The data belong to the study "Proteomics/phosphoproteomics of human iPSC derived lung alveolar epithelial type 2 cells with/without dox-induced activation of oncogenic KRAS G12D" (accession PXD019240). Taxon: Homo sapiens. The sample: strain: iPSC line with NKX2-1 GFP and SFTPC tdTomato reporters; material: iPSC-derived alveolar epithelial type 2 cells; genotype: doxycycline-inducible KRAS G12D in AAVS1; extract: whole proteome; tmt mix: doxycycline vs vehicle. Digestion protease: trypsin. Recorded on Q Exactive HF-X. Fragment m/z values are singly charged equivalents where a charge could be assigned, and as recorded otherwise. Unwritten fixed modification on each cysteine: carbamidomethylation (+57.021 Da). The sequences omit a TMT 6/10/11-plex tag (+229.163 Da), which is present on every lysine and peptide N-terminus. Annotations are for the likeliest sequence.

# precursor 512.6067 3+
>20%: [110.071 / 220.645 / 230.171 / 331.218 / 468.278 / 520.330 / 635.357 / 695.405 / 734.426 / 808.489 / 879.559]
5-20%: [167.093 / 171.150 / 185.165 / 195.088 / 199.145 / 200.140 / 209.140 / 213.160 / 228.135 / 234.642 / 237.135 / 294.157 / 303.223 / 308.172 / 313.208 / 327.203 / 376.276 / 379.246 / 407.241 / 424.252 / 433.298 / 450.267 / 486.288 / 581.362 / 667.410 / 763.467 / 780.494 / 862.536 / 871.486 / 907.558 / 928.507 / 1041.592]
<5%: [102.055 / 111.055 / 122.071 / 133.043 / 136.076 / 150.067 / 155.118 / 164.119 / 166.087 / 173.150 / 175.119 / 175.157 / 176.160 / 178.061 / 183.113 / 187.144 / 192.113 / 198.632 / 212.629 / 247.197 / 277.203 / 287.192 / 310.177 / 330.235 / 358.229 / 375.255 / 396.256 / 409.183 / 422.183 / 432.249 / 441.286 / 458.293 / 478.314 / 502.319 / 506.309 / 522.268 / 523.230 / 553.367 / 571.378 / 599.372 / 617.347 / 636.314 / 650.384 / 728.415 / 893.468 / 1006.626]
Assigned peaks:
468.278: b3-H2O+
230.171: intact tag
581.362: b4-H2O+
486.288: b3+
599.372: b4+
523.230: y4+
175.119: y1+
102.055: imm E
728.415: b5+
330.235: a2+
458.293: a3+
358.229: b2+
636.314: y5+
571.378: a4+
422.183: y3+
133.043: imm C(cam)
Possible sequences:
#1 AGQLEATLTSCR [90%]
PTMs: only the fixed ones | Molecular formula: C60[13C]4H111N18[15N]O22S | Monoisotopic mass: 1534.7976 Da | Matched intensity: 18% | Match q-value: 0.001 | Source protein: Protein Hook homolog 2 (HOOK2, Q96ED9) | Neutral mass: 1534.798 Da | Stretches of unproven order: A1-G2, A6-T7, S10-C11